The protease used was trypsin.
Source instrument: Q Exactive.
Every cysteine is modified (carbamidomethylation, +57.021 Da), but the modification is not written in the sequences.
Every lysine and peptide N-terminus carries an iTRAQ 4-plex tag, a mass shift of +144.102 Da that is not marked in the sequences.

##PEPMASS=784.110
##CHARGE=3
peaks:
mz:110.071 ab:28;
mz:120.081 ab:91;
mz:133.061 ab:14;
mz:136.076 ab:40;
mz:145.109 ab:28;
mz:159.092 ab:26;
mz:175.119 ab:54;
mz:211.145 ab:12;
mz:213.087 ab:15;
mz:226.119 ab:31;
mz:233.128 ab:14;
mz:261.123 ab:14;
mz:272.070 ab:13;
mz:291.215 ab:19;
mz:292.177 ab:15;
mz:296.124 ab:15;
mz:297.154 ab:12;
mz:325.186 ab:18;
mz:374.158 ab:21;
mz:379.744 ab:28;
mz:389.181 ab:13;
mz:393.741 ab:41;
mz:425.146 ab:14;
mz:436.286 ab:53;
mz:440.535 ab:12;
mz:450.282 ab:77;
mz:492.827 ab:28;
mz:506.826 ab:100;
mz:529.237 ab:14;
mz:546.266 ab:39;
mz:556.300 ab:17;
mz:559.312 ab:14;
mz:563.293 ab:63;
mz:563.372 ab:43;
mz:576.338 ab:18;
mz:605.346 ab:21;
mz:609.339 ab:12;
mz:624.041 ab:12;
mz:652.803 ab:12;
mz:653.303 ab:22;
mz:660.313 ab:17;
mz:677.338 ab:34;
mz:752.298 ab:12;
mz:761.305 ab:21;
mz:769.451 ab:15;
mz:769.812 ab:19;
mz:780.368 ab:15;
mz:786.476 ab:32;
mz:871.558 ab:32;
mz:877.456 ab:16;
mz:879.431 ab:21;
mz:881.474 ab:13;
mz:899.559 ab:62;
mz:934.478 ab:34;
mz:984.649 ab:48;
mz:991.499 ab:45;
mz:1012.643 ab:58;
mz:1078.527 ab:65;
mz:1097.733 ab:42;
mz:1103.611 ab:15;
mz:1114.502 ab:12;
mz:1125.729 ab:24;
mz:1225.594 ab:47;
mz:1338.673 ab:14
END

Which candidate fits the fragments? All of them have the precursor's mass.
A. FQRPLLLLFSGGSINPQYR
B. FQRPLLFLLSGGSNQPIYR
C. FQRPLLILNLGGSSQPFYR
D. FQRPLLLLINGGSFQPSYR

The answer is A, FQRPLLLLFSGGSINPQYR. Ion matches (b and y): 19 for A, 11 for B, 13 for C and 13 for D.

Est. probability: 0.99
Fragment assignments: 506.826 = b7^2; 120.081 = imm F; 450.282 = b6^2; 1078.527 = y10; 563.293 = y4; 899.559 = b6; 1012.643 = b7; 175.119 = y1; 984.649 = a7; 1225.594 = y11; 991.499 = y9; 563.372 = b8^2; 1097.733 = a8; 393.741 = b5^2; 136.076 = imm Y; 546.266 = y4-NH3; 677.338 = y5; 934.478 = y8; 871.558 = a6; 786.476 = b5; 226.119 = internal PQ; 145.109 = cleaved tag; 1125.729 = b8; 576.338 = b3; 325.186 = internal INP; 660.313 = y5-NH3; 877.456 = y7; 292.177 = b1; 769.451 = b5-NH3; 559.312 = b3-NH3; 1338.673 = y12; 389.181 = internal PQY; 211.145 = internal PL